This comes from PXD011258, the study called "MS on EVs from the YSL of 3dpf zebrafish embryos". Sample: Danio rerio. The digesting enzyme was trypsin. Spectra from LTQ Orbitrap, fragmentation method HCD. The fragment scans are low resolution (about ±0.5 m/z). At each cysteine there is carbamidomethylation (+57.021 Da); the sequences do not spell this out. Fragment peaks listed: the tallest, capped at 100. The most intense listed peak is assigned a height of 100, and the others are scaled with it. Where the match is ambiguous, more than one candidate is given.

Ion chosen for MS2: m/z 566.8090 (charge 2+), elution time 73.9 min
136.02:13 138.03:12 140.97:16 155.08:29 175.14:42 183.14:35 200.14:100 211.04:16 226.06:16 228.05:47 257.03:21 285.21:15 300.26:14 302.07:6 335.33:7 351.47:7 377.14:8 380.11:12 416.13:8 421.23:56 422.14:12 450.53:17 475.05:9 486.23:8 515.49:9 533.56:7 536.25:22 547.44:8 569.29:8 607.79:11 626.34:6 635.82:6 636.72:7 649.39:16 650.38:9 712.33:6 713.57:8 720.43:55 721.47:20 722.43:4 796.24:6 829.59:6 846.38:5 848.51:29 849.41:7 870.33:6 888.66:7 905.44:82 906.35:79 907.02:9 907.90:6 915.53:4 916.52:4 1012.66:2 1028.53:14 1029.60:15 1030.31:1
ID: NLGQAIDFVR
Certainty: 99%
PTMs: none
Calculated monoisotopic mass: 1131.6037 Da
Error: -0.2 ppm
Intensity explained: 54%
Bond coverage: 7 of 9
Taxon: Danio rerio
Explained peaks: 175.14 = y1, 200.14 = a2, 211.04 = b2-NH3, 228.05 = b2, 257.03 = a3 or y2-NH3, 285.21 = b3, 421.23 = y3, 422.14 = y3 iso1, 536.25 = y4, 649.39 = y5, 712.33 = b7, 720.43 = y6, 721.47 = y6 iso1, 848.51 = y7, 849.41 = y7 iso1, 905.44 = y8